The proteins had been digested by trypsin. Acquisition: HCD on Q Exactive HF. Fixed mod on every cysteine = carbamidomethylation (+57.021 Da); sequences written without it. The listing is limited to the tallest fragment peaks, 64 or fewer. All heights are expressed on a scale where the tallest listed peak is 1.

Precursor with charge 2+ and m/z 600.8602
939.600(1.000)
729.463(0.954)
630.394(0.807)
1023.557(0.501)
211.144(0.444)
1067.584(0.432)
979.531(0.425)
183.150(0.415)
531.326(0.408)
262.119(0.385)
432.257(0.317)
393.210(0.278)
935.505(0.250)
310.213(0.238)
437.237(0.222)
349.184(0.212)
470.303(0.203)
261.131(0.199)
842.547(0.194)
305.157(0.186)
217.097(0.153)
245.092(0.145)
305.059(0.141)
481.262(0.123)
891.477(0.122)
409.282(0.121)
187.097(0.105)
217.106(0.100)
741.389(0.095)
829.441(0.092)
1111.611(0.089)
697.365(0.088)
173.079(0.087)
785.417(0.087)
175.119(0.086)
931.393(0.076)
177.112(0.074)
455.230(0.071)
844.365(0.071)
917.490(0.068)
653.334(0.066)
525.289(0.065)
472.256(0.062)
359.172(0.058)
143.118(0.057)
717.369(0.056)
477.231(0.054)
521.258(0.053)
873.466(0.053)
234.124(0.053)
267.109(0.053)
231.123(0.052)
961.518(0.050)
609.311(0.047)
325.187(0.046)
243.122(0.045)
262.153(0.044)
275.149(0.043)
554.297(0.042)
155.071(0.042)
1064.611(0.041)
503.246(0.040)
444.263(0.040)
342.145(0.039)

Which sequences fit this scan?
FNPLVVVGLSR
Certainty: 99%

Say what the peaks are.
175.12 y1, 183.15 PL-CO internal, 211.14 PL internal, 234.12 a2, 245.09 b2-NH3, 262.12 b2, 262.15 y2, 310.21 PLV internal, 325.19 NPL internal, 342.15 b3-NH3, 359.17 b3, 409.28 PLVV internal, 432.26 y4, 444.26 a4, 455.23 b4-NH3, 470.30 y9^2, 472.26 b4, 531.33 y5, 554.30 b5-NH3, 630.39 y6, 729.46 y7, 842.55 y8, 939.60 y9

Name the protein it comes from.
Coagulation factor V (F5, O88783), residues 1467 to 1477.